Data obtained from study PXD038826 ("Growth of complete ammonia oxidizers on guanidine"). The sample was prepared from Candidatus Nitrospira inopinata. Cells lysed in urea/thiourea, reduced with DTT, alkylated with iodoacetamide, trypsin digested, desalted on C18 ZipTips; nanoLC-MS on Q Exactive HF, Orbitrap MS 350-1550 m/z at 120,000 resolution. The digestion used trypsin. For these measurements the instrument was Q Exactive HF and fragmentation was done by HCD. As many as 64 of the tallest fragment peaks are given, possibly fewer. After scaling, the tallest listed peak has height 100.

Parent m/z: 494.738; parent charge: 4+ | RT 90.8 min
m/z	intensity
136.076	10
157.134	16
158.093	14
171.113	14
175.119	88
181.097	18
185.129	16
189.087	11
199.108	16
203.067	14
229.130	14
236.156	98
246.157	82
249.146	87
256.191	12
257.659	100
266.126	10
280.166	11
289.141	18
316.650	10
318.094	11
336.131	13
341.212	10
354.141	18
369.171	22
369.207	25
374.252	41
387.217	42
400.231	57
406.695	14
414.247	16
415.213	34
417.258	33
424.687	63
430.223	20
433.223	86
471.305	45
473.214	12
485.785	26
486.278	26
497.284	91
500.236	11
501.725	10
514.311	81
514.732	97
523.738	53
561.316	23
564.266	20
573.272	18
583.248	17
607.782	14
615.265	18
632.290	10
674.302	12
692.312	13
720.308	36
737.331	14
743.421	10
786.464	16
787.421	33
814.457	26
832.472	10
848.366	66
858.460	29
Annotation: 175.119 y1 +R, 246.157 y2 +A, 417.258 y3 +K(+43.01), 514.311 y4 +P, 257.659 y4^2, 354.141 b3 +SEH, 583.248 b5 +TQ, 720.308 b6 +H, 848.366 b7 +Q, 424.687 b7^2, 473.214 b8^2 +P, 523.738 b9^2 +T, 573.272 b10^2 +V, 674.302 b12^2 +SD, 158.093 y1-17, 229.130 y2-17, 400.231 y3-17, 497.284 y4-17, 249.146 y4-17^2, 336.131 b3-18, 514.732 b9-18^2, 564.266 b10-18^2, 607.782 b11-18^2, 189.087 a2, 692.312 a6, 171.113 internal PT-28, 181.097 internal PT-18, 199.108 internal PT, 203.067 internal SD, 266.126 internal QH, 318.094 internal SDD, 500.236 internal PTVSD, 615.265 internal PTVSDD
Suggested sequence: SEHTQHQPTVSDDPK(+43.01)AR
Confidence: highly likely, 90%
PTMs: carbamylation on K15
Formula: C80H126N28O31
Intensity explained: 61%
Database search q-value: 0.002
Residues whose order the peaks leave open: S1-H3, T4-Q5, S11-D12